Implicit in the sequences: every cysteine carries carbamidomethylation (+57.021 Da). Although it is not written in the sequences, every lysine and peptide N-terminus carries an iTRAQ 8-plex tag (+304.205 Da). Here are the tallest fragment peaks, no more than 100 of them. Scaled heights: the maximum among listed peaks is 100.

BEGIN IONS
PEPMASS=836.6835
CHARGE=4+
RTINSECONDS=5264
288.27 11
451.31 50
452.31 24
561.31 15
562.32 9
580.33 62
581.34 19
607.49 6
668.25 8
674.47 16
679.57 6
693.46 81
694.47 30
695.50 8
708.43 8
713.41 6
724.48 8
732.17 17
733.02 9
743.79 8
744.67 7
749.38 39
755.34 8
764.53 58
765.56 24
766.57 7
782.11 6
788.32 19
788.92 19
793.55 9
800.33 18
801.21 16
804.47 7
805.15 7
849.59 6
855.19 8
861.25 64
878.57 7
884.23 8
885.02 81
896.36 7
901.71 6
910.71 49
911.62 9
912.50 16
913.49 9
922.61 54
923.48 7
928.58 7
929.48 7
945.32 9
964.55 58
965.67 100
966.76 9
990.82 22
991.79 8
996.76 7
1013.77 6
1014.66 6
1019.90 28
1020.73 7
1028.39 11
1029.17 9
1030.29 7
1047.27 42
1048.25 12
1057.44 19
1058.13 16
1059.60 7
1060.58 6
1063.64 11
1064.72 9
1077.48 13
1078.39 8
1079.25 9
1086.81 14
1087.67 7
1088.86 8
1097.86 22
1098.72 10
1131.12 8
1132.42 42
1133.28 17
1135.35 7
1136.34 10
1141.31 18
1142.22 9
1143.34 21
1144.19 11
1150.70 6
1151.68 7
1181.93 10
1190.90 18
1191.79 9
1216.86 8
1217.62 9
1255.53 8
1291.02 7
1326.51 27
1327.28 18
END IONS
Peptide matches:
1. FSSSPKDELGYCLTSVEAAIEYIR 0.99
Molecular formula: C135[13C]14H235N35[15N]2O47S; Error: -6.5 ppm; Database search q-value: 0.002
Ions assigned: 288.27 (y2); 451.31 (y3); 580.33 (y4); 581.34 (y4 M+1); 679.57 (b7++); 693.46 (y5); 694.47 (y5 M+1); 713.41 (b4); 764.53 (y6); 765.56 (y6 M+1); 910.71 (b11++); 929.48 (y16++); 964.55 (y8); 990.82 (b12++); 1047.27 (b13++); 1063.64 (y9); 1064.72 (y9 M+1); 1097.86 (b14++); 1141.31 (b15++); 1150.70 (y10); 1190.90 (b16++); 1326.51 (b19++)

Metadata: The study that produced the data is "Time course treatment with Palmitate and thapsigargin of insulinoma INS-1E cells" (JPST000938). The biological source of the sample is Rattus rattus. Sample details: material: INS-1E insulinoma cells; strain: INS-1E. The sample was digested using trypsin. Spectra from LTQ Orbitrap Velos, fragmentation method CID. The fragment scans are low resolution (about ±0.5 m/z).